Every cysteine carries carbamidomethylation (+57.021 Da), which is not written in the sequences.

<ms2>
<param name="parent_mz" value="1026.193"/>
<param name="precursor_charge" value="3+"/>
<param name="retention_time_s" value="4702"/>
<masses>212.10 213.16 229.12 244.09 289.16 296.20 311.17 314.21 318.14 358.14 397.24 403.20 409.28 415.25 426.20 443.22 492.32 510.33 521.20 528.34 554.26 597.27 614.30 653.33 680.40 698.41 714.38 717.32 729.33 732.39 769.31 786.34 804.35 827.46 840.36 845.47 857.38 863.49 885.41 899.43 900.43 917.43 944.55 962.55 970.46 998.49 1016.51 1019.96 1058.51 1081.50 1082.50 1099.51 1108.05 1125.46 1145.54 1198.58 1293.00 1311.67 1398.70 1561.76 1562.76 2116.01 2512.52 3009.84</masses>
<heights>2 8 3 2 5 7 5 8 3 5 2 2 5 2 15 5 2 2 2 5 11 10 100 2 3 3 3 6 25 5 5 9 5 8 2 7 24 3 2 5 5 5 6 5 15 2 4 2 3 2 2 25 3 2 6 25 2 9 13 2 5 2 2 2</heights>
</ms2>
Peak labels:
ion	m/z
y2	289.16
y3	403.20
y5	614.30
y6	729.33
y7	857.38
y8	970.46
y9	1099.51
y10	1198.58
y11	1311.67
y12	1398.70
y13	1561.76
b2	213.16
b3	314.21
b5	528.34
b8	863.49
b9	962.55
y5-NH3	597.27
y7-NH3	840.36
y9-H2O	1081.50
b3-H2O	296.20
b4-H2O	409.28
b5-H2O	510.33
b7-H2O	698.41
b8-H2O	845.47
b9-H2O	944.55
internal PN	212.10
internal VE	229.12
internal DQ	244.09
internal PVN	311.17
internal NDQ	358.14
internal VTLT	415.25
internal PVND	426.20
internal NDQY	521.20
internal PVNDQ	554.26
internal PVNDQY	717.32
y9-H2O 13C	1082.50
Sequence: IVTLTSTFVPVNDQYSIVELQDPNNNR, probability 99%
Mods: none; Molecular formula: C135H214N36O46; Theoretical neutral mass: 3075.5513 Da; Intensity explained: 79%; Residues whose order the peaks leave open: I1-V2, L4-T5, S6-F8, P10-Q14, P23-N24, N26-R27

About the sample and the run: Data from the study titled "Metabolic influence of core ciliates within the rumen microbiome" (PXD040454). Biological source: Capra hircus. Sample details: material: rumen fluid. Protein digestion was performed with trypsin. Spectrometer: Q Exactive HF.